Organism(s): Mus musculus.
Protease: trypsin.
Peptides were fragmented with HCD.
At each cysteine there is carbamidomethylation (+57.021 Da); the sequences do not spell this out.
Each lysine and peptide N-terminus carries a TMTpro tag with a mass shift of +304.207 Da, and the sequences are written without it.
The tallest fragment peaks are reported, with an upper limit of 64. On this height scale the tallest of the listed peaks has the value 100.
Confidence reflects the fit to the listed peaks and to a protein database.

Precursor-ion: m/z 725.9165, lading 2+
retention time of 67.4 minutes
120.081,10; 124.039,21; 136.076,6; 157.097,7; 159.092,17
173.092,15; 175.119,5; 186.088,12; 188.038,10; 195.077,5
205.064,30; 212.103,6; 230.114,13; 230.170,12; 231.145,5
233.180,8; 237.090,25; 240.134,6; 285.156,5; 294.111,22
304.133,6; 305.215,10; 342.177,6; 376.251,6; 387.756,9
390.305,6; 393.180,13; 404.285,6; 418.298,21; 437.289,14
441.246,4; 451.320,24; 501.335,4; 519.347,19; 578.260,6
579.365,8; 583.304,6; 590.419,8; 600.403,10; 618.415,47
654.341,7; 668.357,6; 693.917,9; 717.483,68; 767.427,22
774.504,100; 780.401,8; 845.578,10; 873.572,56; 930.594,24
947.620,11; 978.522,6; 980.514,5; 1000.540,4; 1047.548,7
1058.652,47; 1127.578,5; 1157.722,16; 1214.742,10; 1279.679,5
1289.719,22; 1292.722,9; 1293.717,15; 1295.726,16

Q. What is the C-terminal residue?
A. A (alanine).

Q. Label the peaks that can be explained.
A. 237.09 (y2 +M[+15.9949]A); 294.11 (y3 +G); 393.18 (y4 +V); 578.26 (y6 +GQ); 418.30 (b1 +I); 519.35 (b2 +T); 618.42 (b3 +V); 717.48 (b4 +V); 774.50 (b5 +G); 873.57 (b6 +V); 930.59 (b7 +G); 1058.65 (b8 +Q); 1157.72 (b9 +V); 1214.74 (b10 +G); 173.09 (y2-CH4SO); 230.11 (y3-CH4SO); 501.34 (b2-H2O); 600.40 (b3-H2O); 390.31 (a1); 590.42 (a3); 845.58 (a6); 693.92 (precursor-CH4SO 2+); 157.10 (internal-VG); 186.09 (internal-GQ); 205.06 (internal-GM[+15.9949]); 285.16 (internal-VGQ); 304.13 (internal-VGM[+15.9949]); 342.18 (internal-GVGQ); 305.22 (intact tag)

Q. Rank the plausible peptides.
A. ITVVGVGQVGM[+15.9949]A (0.99)

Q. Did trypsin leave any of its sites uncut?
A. There are none.